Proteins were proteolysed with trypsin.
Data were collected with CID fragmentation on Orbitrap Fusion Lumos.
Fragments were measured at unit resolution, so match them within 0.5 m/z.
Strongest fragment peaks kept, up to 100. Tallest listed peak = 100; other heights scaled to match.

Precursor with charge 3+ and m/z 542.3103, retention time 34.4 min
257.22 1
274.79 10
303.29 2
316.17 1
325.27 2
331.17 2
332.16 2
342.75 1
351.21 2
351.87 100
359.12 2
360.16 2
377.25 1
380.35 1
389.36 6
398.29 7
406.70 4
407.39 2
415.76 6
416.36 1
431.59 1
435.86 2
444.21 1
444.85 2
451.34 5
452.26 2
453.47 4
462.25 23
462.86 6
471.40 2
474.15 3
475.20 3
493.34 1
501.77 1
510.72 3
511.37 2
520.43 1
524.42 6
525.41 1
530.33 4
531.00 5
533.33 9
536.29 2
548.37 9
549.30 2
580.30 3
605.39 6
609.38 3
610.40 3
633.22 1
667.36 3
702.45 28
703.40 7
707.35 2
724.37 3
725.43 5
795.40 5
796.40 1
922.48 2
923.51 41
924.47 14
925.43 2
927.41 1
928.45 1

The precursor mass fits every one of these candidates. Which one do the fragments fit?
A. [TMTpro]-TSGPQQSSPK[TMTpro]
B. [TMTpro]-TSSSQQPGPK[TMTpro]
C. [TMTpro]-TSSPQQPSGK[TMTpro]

B, peptide [TMTpro]-TSSSQQPGPK[TMTpro]. The b and y ions that match come to 6 for A, 15 for B and 6 for C.

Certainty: very strong
Fragment annotation: 451.34 -> y1 +K[TMTpro] | 548.37 -> y2 +P | 274.79 -> y2(2+) | 605.39 -> y3 +G | 702.45 -> y4 +P | 351.87 -> y4(2+) | 415.76 -> y5(2+) +Q | 610.40 -> y9(2+) | 580.30 -> b3 +[TMTpro]-TSS | 667.36 -> b4 +S | 795.40 -> b5 +Q | 398.29 -> b5(2+) | 923.51 -> b6 +Q | 462.25 -> b6(2+) | 510.72 -> b7(2+) +P | 475.20 -> b2-H2O | 452.26 -> y1+i | 549.30 -> y2+i | 703.40 -> y4+i | 796.40 -> b5+i | 924.47 -> b6+i